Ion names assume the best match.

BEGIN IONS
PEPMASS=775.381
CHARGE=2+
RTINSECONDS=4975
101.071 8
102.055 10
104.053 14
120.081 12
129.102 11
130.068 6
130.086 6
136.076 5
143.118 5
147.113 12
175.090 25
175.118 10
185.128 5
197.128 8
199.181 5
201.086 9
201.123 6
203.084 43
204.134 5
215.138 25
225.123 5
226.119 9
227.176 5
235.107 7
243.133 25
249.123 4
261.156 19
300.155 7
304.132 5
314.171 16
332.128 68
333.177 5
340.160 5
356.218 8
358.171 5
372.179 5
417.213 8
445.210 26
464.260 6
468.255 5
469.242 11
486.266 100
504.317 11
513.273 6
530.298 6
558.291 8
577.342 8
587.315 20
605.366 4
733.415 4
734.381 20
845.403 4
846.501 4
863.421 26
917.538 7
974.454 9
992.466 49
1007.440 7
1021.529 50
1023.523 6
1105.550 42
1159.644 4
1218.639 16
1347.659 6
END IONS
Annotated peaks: 147.113 is y1; 261.156 is y2; 486.266 is y4; 587.315 is y5; 734.381 is y6; 863.421 is y7; 992.466 is y8; 1105.550 is y9; 1218.639 is y10; 203.084 is b2; 332.128 is b3; 445.210 is b4; 558.291 is b5; 129.102 is y1-H2O; 130.086 is y1-NH3; 468.255 is y4-H2O; 469.242 is y4-NH3; 845.403 is y7-H2O; 974.454 is y8-H2O; 175.090 is a2; 304.132 is a3; 417.213 is a4; 530.298 is a5; 199.181 is int(LL-CO); 201.086 is int(AE); 215.138 is int(EL-CO); 225.123 is int(EL-H2O); 226.119 is int(PQ); 227.176 is int(LL); 243.133 is int(EL); 249.123 is int(FT); 314.171 is int(AEL); 340.160 is int(PQN); 356.218 is int(ELL); 101.071 is immonium Q; 102.055 is immonium E; 104.053 is immonium M; 120.081 is immonium F
Putative peptide: MAELLEEFTPQNK [99%]
Mods: none | Chemical formula: C68H108N16O23S | Theoretical neutral mass: 1548.7494 Da | Cleavages seen: 10 of 12 | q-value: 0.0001 | From protein: Fe2OG dioxygenase domain-containing protein (MARPO_0012s0126, A0A2R6XJD5) | Taxon: Marchantia polymorpha | Stretches of unproven order: M1-A2, P10-Q11

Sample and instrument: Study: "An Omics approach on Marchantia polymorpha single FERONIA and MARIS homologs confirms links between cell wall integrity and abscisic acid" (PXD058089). Sample origin: Marchantia polymorpha. Recorded for this sample: run type: fraction series; material: thallus with rhizoids; pooled conditions: Tak-1, Tak-2, Mpfer-1, Mpmri-1; extract: strong cation exchange fractionation; fraction: SCX fraction 6. Protease: trypsin. Recorded with HCD fragmentation (instrument: Q Exactive Plus).